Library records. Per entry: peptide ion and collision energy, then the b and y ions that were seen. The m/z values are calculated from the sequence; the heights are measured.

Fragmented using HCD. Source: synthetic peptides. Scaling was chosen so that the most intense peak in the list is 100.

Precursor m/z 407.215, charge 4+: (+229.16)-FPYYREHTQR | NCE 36
175.119	40	y1
303.178	12	y2
377.239	100	b1
404.225	17	y3
413.718	3	y6 2+
474.291	3	b2
478.763	13	b5 2+
495.249	25	y7 2+
541.284	7	y4
543.284	4	b6 2+
576.781	15	y8 2+
611.814	3	b7 2+
625.307	8	y9 2+
637.355	6	b3
670.327	6	y5
800.418	3	b4

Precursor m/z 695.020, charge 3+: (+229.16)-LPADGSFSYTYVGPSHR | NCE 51
175.119	43	y1
277.146	5	y5 2+
312.178	6	y2
343.254	100	b1
399.210	4	y3
440.307	6	b2
496.263	9	y4
511.344	18	b3
553.284	20	y5
626.371	27	b4
652.353	10	y6
683.393	19	b5
770.425	18	b6
815.416	5	y7
916.464	2	y8
917.493	4	b7
1004.525	3	b8

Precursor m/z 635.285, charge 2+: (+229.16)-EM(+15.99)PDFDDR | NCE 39
175.119	78	y1
290.146	100	y2
359.213	39	b1
405.173	3	y3
506.248	5	b2
552.241	26	y4
667.268	2	y5
718.328	3	b4
764.321	8	y6

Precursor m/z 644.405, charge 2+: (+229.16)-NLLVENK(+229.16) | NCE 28
344.213	71	b1
376.276	31	y1
457.297	87	b2
490.319	60	y2
570.381	100	b3
619.361	83	y3
669.450	69	b4
718.430	82	y4
798.492	34	b5
831.514	55	y5
912.535	11	b6
944.598	25	y6

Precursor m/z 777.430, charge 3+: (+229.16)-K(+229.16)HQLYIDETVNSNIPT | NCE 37
217.118	100	y2
330.202	2	y3
362.747	4	b2 2+
426.776	16	b3 2+
483.318	31	b4 2+
564.850	56	b5 2+
587.428	10	b1
621.392	36	b6 2+
678.906	88	b7 2+
724.487	6	b2
743.427	53	b8 2+
793.951	37	b9 2+
843.485	10	b10 2+
852.546	5	b3
900.506	15	b11 2+
944.022	3	b12 2+
965.630	5	b4
1001.044	5	b13 2+
1128.693	4	b5
1241.777	2	b6
1356.804	3	b7
1485.847	2	b8